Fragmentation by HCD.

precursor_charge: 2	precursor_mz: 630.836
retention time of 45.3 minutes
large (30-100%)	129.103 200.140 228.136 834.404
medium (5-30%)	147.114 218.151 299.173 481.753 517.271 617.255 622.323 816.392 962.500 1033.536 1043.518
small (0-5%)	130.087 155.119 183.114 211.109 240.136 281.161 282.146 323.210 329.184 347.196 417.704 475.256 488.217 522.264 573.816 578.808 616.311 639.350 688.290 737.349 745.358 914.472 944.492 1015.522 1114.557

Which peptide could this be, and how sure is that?
NLAKPDFGAEAK [confident]

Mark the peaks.
y8 = 834.404, a2 = 200.140, b2 = 228.136, y1-H2O = 129.103, y6 = 622.323, y10 = 1033.536, b3 = 299.173, y9 = 962.500, y2 = 218.151, y8-H2O = 816.392, PDFGAE internal = 617.255, y1 = 147.114, b10 = 1043.518, y9^2 = 481.753, y10^2 = 517.271, b3-NH3 = 282.146, y5 = 475.256, y8^2 = 417.704, y7 = 737.349, y11^2 = 573.816, y3 = 347.196, y1-NH3 = 130.087, b6 = 639.350, b9 = 914.472, b2-NH3 = 211.109, y3-H2O = 329.184, b3-H2O = 281.161, PDFGA internal = 488.217, y10-H2O = 1015.522, b11 = 1114.557, b10^2 = 522.264, y9-H2O = 944.492